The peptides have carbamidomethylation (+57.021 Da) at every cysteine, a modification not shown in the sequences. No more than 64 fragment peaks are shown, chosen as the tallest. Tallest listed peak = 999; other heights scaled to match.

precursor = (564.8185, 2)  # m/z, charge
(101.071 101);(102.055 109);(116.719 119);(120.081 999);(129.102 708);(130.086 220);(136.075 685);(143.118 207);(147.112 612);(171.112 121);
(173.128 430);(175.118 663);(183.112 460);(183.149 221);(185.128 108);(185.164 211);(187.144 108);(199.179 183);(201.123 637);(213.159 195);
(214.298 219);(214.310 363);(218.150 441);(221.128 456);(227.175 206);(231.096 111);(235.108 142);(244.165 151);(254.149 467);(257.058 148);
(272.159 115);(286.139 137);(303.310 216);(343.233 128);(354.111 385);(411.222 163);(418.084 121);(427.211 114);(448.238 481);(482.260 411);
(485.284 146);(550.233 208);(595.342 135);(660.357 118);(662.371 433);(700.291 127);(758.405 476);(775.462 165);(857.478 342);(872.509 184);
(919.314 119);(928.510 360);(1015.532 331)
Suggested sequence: LSAVYLAYTK
Estimated probability: 99%
Theoretical neutral mass: 1127.6227 Da; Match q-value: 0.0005; Observed mass: 1127.622 Da; Order not fixed by the main ion series: L1-S2, Y8-T9
Fragment ions: {"y1-H2O": 129.102, "imm Y": 136.075, "b2": 201.123, "y1": 147.112, "y6": 758.405, "b3-H2O": 254.149, "b2-H2O": 183.112, "a2": 173.128, "y4": 482.260, "y8": 928.510, "y7": 857.478, "y1-NH3": 130.086, "y3": 411.222, "a3": 244.165, "y5": 595.342, "b3": 272.159}

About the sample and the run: Proteins were cut into peptides with trypsin. MS/MS acquired on Q Exactive HF.